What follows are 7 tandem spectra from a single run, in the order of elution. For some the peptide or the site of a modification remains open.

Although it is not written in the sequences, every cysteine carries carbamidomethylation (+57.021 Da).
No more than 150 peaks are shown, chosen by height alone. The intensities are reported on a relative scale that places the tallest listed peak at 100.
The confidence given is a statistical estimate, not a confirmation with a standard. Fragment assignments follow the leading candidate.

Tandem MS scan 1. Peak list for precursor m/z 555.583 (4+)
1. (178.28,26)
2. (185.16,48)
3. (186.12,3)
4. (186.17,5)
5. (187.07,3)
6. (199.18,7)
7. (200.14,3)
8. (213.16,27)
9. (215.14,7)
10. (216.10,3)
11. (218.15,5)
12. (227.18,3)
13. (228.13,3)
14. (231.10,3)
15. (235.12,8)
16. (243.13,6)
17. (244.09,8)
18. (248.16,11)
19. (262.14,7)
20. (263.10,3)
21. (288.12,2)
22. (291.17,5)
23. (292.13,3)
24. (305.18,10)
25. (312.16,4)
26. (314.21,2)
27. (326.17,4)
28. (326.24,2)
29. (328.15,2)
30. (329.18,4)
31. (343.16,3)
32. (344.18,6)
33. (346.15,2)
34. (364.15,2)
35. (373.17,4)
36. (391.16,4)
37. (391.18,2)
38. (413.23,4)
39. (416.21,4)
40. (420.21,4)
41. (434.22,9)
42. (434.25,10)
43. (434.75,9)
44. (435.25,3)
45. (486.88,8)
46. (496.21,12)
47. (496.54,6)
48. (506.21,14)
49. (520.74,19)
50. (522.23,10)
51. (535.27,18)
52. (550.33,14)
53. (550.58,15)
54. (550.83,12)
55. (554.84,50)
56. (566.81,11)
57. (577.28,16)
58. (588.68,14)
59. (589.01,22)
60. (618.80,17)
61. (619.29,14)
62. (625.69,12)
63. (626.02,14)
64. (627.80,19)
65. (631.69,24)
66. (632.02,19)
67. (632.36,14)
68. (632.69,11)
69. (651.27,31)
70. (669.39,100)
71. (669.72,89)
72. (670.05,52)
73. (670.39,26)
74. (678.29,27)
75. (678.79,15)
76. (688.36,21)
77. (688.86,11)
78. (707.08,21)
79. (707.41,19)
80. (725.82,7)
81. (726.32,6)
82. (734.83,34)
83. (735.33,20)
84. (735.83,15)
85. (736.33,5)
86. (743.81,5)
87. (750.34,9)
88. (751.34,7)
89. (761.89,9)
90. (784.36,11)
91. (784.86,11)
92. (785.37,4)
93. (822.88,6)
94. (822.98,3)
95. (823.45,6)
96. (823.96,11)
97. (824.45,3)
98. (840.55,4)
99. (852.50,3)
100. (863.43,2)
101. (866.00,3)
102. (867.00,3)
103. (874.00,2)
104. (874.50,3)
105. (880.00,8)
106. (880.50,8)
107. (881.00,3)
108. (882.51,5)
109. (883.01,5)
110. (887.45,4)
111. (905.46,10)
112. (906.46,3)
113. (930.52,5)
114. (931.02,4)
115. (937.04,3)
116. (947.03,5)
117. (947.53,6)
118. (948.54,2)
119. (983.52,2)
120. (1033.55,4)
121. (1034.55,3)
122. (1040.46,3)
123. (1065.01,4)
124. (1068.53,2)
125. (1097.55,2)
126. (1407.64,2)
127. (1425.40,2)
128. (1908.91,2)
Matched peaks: -
Possible sequences: no reliable match

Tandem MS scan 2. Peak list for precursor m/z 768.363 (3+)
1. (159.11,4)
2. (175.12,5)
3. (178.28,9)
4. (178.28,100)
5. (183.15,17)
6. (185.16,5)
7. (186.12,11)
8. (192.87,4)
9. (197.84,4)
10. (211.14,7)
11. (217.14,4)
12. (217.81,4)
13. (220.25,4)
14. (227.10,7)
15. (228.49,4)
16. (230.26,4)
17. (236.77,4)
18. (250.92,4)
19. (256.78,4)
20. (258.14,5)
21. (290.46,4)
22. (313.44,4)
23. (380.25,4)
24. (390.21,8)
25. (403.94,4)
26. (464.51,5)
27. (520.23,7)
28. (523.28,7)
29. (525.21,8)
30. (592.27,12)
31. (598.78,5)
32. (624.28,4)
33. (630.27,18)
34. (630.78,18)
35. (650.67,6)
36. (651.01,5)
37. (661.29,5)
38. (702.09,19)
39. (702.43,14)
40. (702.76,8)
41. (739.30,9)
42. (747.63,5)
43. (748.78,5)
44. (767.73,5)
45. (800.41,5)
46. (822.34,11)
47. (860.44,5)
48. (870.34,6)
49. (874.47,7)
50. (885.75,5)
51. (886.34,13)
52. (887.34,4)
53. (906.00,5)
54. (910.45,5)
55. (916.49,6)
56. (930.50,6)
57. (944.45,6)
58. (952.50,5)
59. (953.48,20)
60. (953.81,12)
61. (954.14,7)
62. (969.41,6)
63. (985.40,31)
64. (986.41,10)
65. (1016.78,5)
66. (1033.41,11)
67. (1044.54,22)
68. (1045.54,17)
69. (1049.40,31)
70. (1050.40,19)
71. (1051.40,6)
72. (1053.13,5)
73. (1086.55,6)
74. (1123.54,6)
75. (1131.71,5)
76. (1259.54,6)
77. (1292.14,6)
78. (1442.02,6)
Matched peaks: y1 at 175.12, a2 at 217.14, y4 at 390.21, y9^2 at 525.21, y6 at 592.27, y11^2 at 630.27, y11^2 13C at 630.78, y7 at 739.30, y8-CH4SO at 822.34, y8 at 886.34, y8 13C at 887.34, b8 at 930.50, y9-CH4SO at 985.40, y9-CH4SO 13C at 986.41, b9 at 1044.54, b9 13C at 1045.54, y9 at 1049.40, y9 13C at 1050.40, y9 13C2 at 1051.40, y11 at 1259.54
Possible sequences:
- LMKSLDEINPIYM(+15.99)M(+15.99)SDSGAR: 0.45
- LMKSLDELNPIYM(+15.99)M(+15.99)SDSGAR: 0.45
The sequence fits with Ile and with Leu.

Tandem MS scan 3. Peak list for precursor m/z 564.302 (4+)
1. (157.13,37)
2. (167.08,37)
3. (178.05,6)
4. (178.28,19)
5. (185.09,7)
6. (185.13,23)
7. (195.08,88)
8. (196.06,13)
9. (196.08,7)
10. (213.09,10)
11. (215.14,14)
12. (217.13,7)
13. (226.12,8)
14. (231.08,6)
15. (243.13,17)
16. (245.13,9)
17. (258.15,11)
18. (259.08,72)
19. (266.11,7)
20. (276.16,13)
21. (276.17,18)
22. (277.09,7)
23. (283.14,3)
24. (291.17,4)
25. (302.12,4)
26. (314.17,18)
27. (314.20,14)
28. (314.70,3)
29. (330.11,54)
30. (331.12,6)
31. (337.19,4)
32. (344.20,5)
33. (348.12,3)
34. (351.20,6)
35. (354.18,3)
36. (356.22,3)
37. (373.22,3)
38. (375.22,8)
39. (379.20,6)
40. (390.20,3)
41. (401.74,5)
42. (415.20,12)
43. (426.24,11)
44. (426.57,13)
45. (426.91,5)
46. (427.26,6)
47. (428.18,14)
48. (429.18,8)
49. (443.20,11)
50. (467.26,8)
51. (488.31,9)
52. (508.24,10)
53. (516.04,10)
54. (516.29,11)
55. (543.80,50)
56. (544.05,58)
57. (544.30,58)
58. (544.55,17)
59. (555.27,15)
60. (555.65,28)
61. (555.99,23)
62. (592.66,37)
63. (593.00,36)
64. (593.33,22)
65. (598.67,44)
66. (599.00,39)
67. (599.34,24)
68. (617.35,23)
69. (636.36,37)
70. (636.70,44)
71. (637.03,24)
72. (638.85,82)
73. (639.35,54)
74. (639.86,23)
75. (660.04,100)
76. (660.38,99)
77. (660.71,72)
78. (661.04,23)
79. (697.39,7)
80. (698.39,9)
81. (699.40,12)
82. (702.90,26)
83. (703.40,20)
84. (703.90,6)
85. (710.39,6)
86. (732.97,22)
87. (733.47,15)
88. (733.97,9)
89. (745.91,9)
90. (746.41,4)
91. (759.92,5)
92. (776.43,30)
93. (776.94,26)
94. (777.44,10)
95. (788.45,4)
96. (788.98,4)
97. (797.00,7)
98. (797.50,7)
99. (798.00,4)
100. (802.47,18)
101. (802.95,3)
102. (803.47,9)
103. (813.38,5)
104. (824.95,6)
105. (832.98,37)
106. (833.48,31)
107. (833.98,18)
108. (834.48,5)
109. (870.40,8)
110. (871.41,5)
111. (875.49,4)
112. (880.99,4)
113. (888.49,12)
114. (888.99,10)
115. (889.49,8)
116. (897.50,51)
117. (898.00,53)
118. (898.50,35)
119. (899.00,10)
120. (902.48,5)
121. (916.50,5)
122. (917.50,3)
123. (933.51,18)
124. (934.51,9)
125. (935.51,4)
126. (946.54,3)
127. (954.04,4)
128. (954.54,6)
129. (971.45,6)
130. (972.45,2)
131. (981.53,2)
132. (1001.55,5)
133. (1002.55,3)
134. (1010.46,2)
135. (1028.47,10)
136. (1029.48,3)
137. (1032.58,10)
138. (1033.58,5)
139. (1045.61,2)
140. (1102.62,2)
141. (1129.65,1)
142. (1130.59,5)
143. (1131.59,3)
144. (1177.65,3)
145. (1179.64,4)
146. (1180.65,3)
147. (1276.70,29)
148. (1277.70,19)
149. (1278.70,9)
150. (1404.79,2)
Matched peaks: int AL-CO at 157.13, int AL at 185.13, b2-CH4SO at 213.09, int LE-CO at 215.14, int PF-CO at 217.13, int LE at 243.13, int PF at 245.13, int KE at 258.15, b2-H2O at 259.08, int FK at 276.17, b2 at 277.09, y5-NH3^2 at 314.17, b3-H2O at 330.11, b3-H2O 13C at 331.12, b3 at 348.12, int LEL at 356.22, int FKP at 373.22, int ELF at 390.20, y10^3 at 426.24, y10^3 13C at 426.57, y10^3 13C2 at 426.91, int ALEL at 427.26, b4-H2O at 443.20, y13^3 at 555.65, y13^3 13C at 555.99, y14^3 at 598.67, y14^3 13C at 599.00, y14^3 13C2 at 599.34, y15^3 at 636.36, y15^3 13C at 636.70, y15^3 13C2 at 637.03, y10^2 at 638.85, y10^2 13C at 639.35, y10^2 13C2 at 639.86, y16^3 at 660.04, y16^3 13C at 660.38, y16^3 13C2 at 660.71, y16^3 13C3 at 661.04, y11^2 at 702.90, y11^2 13C at 703.40, y11^2 13C2 at 703.90, y12^2 at 776.43, y12^2 13C at 776.94, y12^2 13C2 at 777.44, y13^2 at 832.98, y13^2 13C at 833.48, y13^2 13C2 at 833.98, y13^2 13C3 at 834.48, y14-H2O^2 at 888.49, y14-H2O^2 13C at 888.99, y14-H2O^2 13C2 at 889.49, y14^2 at 897.50, y14^2 13C at 898.00, y14^2 13C2 at 898.50, y14^2 13C3 at 899.00, y15^2 at 954.04, y15^2 13C at 954.54, y8 at 1032.58, y8 13C at 1033.58, y9 at 1179.64, y9 13C at 1180.65, y10 at 1276.70, y10 13C at 1277.70, y10 13C2 at 1278.70, y11 at 1404.79
Possible sequences:
- EM(+15.99)ALELFKPFIM(+15.99)KELVQR: 0.95
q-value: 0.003

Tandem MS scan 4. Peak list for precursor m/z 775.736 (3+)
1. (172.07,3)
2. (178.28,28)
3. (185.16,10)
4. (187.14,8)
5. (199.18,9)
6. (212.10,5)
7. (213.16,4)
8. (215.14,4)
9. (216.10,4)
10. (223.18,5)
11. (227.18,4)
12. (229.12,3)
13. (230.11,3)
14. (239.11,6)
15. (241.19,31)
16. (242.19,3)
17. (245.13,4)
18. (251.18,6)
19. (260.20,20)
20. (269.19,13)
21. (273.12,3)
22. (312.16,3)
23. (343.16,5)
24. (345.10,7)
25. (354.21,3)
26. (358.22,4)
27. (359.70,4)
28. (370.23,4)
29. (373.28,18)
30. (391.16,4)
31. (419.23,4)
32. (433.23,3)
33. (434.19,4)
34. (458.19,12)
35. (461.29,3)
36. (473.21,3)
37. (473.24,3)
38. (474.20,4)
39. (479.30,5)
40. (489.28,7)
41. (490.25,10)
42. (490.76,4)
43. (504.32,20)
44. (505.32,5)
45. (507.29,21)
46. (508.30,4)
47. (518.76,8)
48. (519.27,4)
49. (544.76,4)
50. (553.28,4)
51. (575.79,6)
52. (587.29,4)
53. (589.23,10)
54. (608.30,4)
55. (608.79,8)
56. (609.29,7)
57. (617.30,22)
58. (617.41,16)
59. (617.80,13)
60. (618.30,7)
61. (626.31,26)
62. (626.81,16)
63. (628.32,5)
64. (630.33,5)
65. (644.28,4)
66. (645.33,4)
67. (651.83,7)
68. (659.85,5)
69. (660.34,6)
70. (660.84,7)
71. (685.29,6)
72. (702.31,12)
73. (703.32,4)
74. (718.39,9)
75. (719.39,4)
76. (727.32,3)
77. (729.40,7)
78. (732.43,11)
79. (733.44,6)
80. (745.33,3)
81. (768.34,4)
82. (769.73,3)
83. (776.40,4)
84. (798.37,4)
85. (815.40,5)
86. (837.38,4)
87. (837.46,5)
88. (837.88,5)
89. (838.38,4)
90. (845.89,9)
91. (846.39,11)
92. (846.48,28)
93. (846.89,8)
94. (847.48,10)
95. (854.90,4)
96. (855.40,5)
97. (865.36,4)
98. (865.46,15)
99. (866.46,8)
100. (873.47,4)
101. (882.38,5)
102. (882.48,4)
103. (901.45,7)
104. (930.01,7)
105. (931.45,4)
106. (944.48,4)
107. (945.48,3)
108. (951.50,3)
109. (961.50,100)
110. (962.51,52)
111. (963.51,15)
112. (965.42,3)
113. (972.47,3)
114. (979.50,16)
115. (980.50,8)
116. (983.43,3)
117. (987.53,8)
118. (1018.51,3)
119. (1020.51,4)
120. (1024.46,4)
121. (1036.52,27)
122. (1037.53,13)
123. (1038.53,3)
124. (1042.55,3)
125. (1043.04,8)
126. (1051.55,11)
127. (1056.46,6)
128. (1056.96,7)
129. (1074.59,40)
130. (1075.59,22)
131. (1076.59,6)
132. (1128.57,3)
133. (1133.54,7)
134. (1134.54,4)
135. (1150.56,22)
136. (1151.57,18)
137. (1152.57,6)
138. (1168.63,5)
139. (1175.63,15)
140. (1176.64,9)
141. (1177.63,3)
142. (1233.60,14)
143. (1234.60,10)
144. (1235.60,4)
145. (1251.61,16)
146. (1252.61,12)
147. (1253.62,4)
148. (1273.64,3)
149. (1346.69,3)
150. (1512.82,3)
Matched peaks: -
Possible sequences: unidentified

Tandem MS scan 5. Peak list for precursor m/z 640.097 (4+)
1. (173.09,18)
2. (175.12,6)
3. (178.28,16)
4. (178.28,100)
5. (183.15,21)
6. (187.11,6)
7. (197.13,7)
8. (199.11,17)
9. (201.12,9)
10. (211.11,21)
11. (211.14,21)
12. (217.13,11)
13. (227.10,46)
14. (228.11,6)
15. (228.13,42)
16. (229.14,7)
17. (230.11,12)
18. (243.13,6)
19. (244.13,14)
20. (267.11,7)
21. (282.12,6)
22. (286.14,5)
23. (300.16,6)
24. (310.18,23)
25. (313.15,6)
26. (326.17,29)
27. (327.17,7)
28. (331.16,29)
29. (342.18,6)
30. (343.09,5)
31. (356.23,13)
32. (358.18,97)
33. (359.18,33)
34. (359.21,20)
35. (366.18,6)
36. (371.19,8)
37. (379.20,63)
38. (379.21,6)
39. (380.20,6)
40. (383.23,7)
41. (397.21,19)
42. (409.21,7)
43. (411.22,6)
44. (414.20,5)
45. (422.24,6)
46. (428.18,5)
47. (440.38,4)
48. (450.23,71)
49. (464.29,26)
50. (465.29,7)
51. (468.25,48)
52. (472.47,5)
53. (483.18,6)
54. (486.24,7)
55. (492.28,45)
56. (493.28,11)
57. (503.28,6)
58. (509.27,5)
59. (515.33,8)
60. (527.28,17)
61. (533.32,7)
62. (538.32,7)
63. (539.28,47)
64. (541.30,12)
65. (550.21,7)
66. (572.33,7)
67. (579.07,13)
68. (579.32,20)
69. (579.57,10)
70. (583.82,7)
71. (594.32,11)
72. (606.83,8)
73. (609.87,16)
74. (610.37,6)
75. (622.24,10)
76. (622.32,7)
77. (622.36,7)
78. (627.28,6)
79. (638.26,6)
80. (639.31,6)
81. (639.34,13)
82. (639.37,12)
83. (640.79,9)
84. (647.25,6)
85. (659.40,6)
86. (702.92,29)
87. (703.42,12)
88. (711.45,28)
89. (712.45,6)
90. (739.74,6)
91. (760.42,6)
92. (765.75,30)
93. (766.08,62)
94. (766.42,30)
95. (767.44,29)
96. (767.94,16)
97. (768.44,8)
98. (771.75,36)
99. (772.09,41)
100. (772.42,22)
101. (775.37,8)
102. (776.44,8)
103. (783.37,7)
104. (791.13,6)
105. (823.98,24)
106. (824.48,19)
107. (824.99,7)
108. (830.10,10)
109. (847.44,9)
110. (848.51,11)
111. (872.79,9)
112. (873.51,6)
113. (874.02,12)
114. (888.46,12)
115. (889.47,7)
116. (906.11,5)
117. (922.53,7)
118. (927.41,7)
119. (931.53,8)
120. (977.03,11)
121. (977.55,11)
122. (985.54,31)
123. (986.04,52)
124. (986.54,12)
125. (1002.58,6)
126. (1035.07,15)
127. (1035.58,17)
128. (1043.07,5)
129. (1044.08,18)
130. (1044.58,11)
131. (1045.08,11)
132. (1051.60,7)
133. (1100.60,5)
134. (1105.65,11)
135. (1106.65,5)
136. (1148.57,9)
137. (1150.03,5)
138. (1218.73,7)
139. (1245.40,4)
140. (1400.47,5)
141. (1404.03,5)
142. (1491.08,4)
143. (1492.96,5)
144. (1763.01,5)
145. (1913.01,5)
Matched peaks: -
Possible sequences: not identified

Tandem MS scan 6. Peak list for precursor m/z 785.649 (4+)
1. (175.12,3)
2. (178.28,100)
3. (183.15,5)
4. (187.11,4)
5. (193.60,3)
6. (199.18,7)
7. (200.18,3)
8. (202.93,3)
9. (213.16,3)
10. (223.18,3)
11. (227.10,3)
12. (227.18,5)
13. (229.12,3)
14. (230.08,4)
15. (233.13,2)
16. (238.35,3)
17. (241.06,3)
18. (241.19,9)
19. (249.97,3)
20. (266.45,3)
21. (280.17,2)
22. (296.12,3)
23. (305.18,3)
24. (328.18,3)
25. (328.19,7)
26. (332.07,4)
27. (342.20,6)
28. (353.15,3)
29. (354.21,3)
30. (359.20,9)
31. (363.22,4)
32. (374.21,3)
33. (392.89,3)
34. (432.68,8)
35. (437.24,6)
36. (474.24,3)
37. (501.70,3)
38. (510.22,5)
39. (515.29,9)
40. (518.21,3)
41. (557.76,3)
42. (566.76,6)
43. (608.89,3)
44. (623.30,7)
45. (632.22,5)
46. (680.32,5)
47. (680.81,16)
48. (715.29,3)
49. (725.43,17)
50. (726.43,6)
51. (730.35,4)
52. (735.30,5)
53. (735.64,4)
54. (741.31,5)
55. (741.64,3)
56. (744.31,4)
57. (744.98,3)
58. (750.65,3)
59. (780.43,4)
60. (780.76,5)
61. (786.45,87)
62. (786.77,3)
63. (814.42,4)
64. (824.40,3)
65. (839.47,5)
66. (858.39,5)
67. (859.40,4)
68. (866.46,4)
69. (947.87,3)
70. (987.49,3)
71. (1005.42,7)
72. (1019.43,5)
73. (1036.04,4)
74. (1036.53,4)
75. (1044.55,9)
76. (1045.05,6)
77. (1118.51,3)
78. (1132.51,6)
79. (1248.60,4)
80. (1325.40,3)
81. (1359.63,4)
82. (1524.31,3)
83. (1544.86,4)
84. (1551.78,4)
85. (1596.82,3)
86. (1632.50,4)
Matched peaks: y1 at 175.12, b2 at 213.16, y7-H2O^2 at 354.21, y3 at 359.20, y7^2 at 363.22, y5 at 515.29, y7 at 725.43, y7 13C at 726.43, y8 at 839.47
Possible sequences:
- IVPEEDMSYLPDGRPIDIM(+15.99)LNPLGVPSR: 0.35
- IVPEEDM(+15.99)SYLPDGRPIDIMLNPLGVPSR: 0.25
Too few site-determining ions to place the modification firmly.

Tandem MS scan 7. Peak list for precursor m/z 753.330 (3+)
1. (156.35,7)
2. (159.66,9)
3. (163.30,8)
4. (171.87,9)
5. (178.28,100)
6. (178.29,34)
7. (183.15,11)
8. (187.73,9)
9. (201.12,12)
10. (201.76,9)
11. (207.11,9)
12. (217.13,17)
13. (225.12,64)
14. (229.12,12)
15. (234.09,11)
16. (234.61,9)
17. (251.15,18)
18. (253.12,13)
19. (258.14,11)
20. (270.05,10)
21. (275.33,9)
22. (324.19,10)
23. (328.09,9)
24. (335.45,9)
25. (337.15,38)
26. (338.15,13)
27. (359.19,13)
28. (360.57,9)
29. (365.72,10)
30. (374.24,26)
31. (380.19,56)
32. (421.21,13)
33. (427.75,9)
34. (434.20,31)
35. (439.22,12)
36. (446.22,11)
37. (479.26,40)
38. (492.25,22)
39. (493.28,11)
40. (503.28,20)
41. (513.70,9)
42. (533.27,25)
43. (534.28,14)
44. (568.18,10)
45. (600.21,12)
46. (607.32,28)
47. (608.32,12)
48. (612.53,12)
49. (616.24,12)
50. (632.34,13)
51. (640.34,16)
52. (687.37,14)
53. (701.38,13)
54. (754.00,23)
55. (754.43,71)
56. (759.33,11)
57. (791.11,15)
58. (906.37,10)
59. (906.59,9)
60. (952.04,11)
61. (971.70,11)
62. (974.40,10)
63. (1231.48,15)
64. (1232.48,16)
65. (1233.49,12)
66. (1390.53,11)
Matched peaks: -
Possible sequences: not identified

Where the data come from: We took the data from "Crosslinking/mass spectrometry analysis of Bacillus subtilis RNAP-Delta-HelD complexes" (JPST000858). Sulfo-SDA photo-crosslinking, SDS-PAGE band excision, in-gel digestion, StageTip desalting; 10% injected directly, 90% SEC-fractionated (Superdex Peptide); C18 nanoLC, Orbitrap Fusion Lumos DDA, HCD, charge 3-7+. Conditions of this sample: organism: Bacillus subtilis; material: purified RNA polymerase complex; genotype: RNAP from helD and rpoE (delta) deletion strain; treatment: none (RNAP alone); extract: SEC-enriched crosslinked peptides; fraction: SEC fraction 6. The digesting enzyme was trypsin. Instrument for these spectra: Orbitrap Fusion Lumos.